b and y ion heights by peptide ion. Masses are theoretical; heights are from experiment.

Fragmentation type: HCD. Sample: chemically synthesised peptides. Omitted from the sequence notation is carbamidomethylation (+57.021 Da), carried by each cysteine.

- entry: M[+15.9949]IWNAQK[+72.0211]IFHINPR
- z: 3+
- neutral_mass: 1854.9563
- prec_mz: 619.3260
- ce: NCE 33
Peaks
783.426 / 100.0 "y6"
896.510 / 63.5 "y7"
636.358 / 52.8 "y5"
1096.626 / 50.7 "y8"
386.215 / 45.4 "y3"
705.386 / 42.8 "y11++"
499.299 / 38.1 "y4"
648.365 / 34.5 "y10++"
798.426 / 30.1 "y12++"
272.172 / 30.0 "y2"
261.127 / 29.8 "b2"
1295.722 / 24.7 "y10"
1224.685 / 23.3 "y9"
548.817 / 19.6 "y8++"
175.119 / 18.8 "y1"
318.682 / 15.3 "y5++"
447.206 / 14.3 "b3"
612.846 / 10.5 "y9++"
392.217 / 10.0 "y6++"
1409.765 / 7.5 "y11"
448.759 / 4.0 "y7++"
632.286 / 3.9 "b5"
854.968 / 3.2 "y13++"
561.249 / 3.1 "b4"
760.345 / 3.0 "b6"
//

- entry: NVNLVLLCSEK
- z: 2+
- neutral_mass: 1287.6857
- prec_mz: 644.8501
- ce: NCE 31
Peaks
214.119 / 100.0 "b2"
749.386 / 83.9 "y6"
1075.582 / 83.7 "y9"
848.455 / 68.8 "y7"
328.162 / 54.2 "b3"
636.302 / 42.3 "y5"
523.218 / 26.3 "y4"
961.539 / 24.8 "y8"
147.113 / 24.7 "y1"
441.246 / 23.8 "b4"
363.187 / 17.1 "y3"
375.197 / 14.3 "y6++"
540.314 / 11.9 "b5"
276.155 / 4.6 "y2"
1142.587 / 1.7 "b10"
1174.650 / 1.5 "y10"
653.398 / 1.0 "b6"
1013.545 / 0.8 "b9"
//

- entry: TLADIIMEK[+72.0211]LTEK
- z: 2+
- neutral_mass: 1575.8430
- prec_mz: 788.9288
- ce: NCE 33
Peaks
215.139 / 100.0 "b2"
1063.570 / 79.5 "y8"
950.486 / 73.3 "y7"
401.203 / 61.5 "b4"
1362.719 / 45.8 "y11"
377.203 / 33.7 "y3"
690.403 / 29.7 "y5"
819.446 / 28.6 "y6"
1291.681 / 27.4 "y10"
490.287 / 24.5 "y4"
1176.654 / 16.8 "y9"
514.287 / 14.4 "b5"
286.176 / 14.3 "b3"
147.113 / 12.0 "y1"
276.155 / 7.0 "y2"
544.289 / 3.5 "b9++"
627.371 / 1.8 "b6"
//

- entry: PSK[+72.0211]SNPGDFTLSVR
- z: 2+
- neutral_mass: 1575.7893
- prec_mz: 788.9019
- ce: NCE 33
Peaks
991.521 / 100.0 "y9"
1192.596 / 38.9 "y11"
1105.564 / 21.4 "y10"
722.420 / 20.1 "y6"
894.468 / 10.7 "y8"
472.240 / 10.6 "b4"
586.283 / 9.8 "b5"
385.208 / 8.8 "b3"
1479.744 / 8.4 "y13"
175.119 / 8.2 "y1"
1392.712 / 7.6 "y12"
361.219 / 6.4 "y3"
575.351 / 5.7 "y5"
837.446 / 4.6 "y7"
496.264 / 3.5 "y9++"
474.303 / 3.4 "y4"
185.092 / 3.4 "b2"
274.187 / 2.0 "y2"
855.384 / 1.9 "b8"
683.336 / 1.1 "b6"
740.357 / 0.8 "b7"
740.376 / 0.8 "y13++"
1002.453 / 0.6 "b9"
//

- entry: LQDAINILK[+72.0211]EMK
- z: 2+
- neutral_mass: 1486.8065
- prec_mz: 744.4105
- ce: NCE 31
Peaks
1246.671 / 100.0 "y10"
242.150 / 89.0 "b2"
947.523 / 58.0 "y7"
607.312 / 55.5 "y4"
720.396 / 50.3 "y5"
357.177 / 40.1 "b3"
428.214 / 40.1 "b4"
1060.607 / 32.7 "y8"
147.113 / 26.5 "y1"
278.153 / 23.4 "y2"
833.480 / 23.3 "y6"
407.196 / 19.6 "y3"
1131.644 / 10.6 "y9"
541.298 / 5.0 "b5"
671.358 / 4.7 "b11++"
623.839 / 3.9 "y10++"
768.425 / 3.3 "b7"
417.244 / 2.2 "y6++"
//

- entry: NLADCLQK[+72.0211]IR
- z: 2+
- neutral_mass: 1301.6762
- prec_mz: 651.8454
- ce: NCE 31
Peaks
175.119 / 100.0 "y1"
228.134 / 79.2 "b2"
616.378 / 28.3 "y4"
299.171 / 26.2 "b3"
729.462 / 23.1 "y5"
488.319 / 20.3 "y3"
288.203 / 14.8 "y2"
1015.488 / 4.7 "b8"
414.198 / 3.6 "b4"
1075.556 / 2.5 "y8"
815.372 / 1.3 "b7"
687.313 / 0.6 "b6"
//

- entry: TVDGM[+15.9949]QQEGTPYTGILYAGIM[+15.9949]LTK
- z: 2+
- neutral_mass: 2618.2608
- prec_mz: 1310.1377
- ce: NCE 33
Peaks
1556.839 / 100.0 "y14"
678.385 / 99.2 "y6"
749.423 / 80.5 "y7"
912.486 / 73.7 "y8"
508.280 / 63.1 "y4"
1025.570 / 57.9 "y9"
248.160 / 30.3 "y2"
1195.676 / 28.0 "y11"
1714.908 / 25.9 "y16"
147.113 / 21.9 "y1"
648.266 / 21.4 "b6"
361.245 / 19.7 "y3"
776.324 / 17.2 "b7"
//